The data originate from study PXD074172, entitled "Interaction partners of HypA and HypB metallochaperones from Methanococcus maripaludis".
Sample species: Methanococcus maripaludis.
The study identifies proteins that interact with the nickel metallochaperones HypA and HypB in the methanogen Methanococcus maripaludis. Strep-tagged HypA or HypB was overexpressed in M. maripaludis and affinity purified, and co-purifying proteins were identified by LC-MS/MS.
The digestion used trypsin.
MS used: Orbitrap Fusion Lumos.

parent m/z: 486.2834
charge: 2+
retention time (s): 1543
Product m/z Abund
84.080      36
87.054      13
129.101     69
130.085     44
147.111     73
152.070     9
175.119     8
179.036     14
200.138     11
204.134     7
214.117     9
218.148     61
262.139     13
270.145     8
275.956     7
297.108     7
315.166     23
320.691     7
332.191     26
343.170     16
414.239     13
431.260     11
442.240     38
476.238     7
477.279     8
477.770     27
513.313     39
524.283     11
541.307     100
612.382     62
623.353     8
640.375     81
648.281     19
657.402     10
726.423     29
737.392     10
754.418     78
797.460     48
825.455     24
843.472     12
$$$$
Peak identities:
m/z 541.31: b5
m/z 640.38: b6
m/z 754.42: b7
m/z 147.11: y1
m/z 129.10: y1-18
m/z 612.38: a6
m/z 218.15: y2
m/z 797.46: a8
m/z 130.09: y1-17
m/z 513.31: a5
m/z 442.24: b4
m/z 84.08: imm. K-17
m/z 726.42: a7
m/z 477.77: precursor-17^2+
m/z 332.19: y3
m/z 825.46: b8
m/z 315.17: y3-17
m/z 343.17: b3
m/z 87.05: imm. N
m/z 431.26: y4
m/z 200.14: y2-18
m/z 524.28: b5-17
m/z 737.39: b7-17
m/z 214.12: int VN
m/z 623.35: b6-17
m/z 477.28: precursor-18^2+
m/z 320.69: b6^2+
Proposed peptide: RGEVVVNAK [high]
Chemical formula: C41H74N14O13
Calculated mass: 970.5560 Da
Matched intensity: 88%
Bonds covered: 6 of 8
Stretches of unproven order: R1-E3